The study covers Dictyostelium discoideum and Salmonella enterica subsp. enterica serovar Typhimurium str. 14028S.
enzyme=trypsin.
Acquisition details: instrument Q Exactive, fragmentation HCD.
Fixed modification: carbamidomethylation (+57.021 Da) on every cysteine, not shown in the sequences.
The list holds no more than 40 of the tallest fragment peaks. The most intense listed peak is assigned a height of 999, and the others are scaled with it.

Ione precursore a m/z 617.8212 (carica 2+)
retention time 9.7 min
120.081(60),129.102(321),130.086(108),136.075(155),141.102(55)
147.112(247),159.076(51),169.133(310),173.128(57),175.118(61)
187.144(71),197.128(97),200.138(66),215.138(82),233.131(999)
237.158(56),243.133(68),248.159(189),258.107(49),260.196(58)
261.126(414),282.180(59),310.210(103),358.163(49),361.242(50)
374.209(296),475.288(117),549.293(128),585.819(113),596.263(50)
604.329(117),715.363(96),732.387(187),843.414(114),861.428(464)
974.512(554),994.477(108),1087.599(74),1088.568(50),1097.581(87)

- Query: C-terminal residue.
  Lysine, written K.

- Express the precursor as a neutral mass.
  1233.628 Da [(m/z − 1.00728) × 2].

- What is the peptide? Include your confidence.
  {"M(ox)LLEQENITK": "confident, 99%"}

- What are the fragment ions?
  y1-H2O+ 129.10, y1-NH3+ 130.09, y1+ 147.11, internal-IT-CO 187.14, b2-CH4SO+ 197.13, internal-IT 215.14, a2+ 233.13, internal-LE 243.13, y2+ 248.16, internal-EQ 258.11, b2+ 261.13, b3-CH4SO+ 310.21, y3+ 361.24, b3+ 374.21, y4+ 475.29, precursor-CH4SO++ 585.82, y5+ 604.33, y6-NH3+ 715.36, y6+ 732.39, y7-H2O+ 843.41, y7+ 861.43, y8+ 974.51, y9+ 1087.60

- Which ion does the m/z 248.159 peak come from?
  Peak at m/z 248.159, assigned y2+: the last 2 residues (TK), charge 1+.

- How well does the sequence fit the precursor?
  Calc. m/z 617.8210, error +0.3 ppm.

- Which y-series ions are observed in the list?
  y1, y2, y3, y4, y5, y6, y7, y8 and y9.

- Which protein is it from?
  Thiamine pyrophosphate-binding enzyme family protein (ilvB, B0G117, Dictyostelium discoideum), residues 1 to 10.